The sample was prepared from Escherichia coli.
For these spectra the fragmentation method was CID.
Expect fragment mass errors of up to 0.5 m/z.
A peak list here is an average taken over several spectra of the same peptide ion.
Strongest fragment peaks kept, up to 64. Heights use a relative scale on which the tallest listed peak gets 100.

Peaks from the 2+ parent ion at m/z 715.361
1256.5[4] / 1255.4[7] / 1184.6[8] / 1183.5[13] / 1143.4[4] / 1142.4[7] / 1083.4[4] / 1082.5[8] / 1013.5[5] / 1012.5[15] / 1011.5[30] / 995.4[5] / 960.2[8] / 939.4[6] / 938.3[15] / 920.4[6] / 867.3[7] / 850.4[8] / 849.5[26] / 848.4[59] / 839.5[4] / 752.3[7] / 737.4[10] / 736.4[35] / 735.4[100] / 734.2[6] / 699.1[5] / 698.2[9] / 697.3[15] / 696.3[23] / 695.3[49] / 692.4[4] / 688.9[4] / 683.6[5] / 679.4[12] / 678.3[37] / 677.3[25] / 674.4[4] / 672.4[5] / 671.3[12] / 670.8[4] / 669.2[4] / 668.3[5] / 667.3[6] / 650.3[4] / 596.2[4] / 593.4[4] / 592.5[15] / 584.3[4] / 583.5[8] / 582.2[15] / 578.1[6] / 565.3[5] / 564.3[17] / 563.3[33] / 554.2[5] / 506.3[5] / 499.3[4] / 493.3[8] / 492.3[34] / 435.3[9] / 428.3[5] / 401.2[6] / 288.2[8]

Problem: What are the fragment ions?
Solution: 735.4 [y7], 848.4 [y8], 695.3 [b6], 678.3 [y6], 736.4 [y7 isotope], 492.3 [y4], 563.3 [y5], 1011.5 [y9], 849.5 [y8 isotope], 677.3 [b6-H2O], 696.3 [b6 isotope], 592.5 [y11++], 582.2 [b5], 1012.5 [y9 isotope], 938.3 [b9], 1183.5 [y11], 679.4 [y6 isotope], 435.3 [y3], 583.5 [y11-H2O++], 1184.6 [y11 isotope], 1082.5 [y10], 288.2 [y2], 493.3 [y4 isotope], 867.3 [b8], 1142.4 [b11], 1255.4 [b12], 752.3 [b7], 920.4 [b9-H2O], 939.4 [b9 isotope], 401.2 [b4-H2O], 995.4 [b10], 554.2 [a5], 506.3 [y9++], 1083.4 [y10 isotope], 1143.4 [b11 isotope], 1256.5 [b12 isotope], 839.5 [a8]

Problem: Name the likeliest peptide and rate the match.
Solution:
* FVTAYLGDAGM[Oxidation]LR, very high

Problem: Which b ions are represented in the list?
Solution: b5, b6, b7, b8, b9, b10, b11 and b12.

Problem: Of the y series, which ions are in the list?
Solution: y2, y3, y4, y5, y6, y7, y8, y9, y10 and y11.

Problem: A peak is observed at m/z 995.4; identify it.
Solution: Assignment for m/z 995.4: b10, i.e. the first 10 residues (FVTAYLGDAG), charge 1+.

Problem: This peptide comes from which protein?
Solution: Ecotin (eco, P23827), residues 116 to 128.